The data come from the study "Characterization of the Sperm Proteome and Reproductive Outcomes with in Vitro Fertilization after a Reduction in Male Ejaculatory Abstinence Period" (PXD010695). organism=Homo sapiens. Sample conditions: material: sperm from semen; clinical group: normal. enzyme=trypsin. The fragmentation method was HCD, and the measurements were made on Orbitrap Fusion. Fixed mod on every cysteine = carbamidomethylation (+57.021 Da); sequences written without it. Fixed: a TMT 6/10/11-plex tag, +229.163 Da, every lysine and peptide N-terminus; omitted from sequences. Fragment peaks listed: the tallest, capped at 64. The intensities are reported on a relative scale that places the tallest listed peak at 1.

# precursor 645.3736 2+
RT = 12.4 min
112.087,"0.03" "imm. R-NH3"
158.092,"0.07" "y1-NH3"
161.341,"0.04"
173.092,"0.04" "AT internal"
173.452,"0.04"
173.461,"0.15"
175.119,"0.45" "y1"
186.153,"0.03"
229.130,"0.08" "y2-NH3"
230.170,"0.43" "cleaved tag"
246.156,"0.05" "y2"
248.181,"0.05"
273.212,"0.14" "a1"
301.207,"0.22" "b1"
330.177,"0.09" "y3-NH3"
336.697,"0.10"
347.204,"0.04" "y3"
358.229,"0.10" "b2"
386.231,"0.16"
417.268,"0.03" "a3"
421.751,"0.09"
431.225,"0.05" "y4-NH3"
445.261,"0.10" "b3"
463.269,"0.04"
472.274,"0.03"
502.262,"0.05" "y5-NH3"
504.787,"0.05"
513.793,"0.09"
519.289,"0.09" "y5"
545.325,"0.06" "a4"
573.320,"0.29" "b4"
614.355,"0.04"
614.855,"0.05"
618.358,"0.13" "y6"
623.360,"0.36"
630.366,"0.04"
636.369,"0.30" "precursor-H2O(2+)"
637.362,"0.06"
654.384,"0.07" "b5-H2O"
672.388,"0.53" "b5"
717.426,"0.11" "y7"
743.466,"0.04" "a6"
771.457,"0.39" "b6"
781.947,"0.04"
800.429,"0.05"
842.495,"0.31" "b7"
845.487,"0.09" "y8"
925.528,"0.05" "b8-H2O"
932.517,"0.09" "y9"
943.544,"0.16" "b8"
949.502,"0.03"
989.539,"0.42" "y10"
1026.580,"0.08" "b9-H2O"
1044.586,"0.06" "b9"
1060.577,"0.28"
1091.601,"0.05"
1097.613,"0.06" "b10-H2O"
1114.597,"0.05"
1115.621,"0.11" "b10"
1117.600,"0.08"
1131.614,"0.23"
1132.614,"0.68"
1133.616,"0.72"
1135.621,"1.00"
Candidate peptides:
1) AGSQVVATTAR (99%)
Calculated monoisotopic mass: 1288.7302 Da
Error: +1.9 ppm
Intensity explained: 54%
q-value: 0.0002
Taxon: Homo sapiens
Order taken from the database: none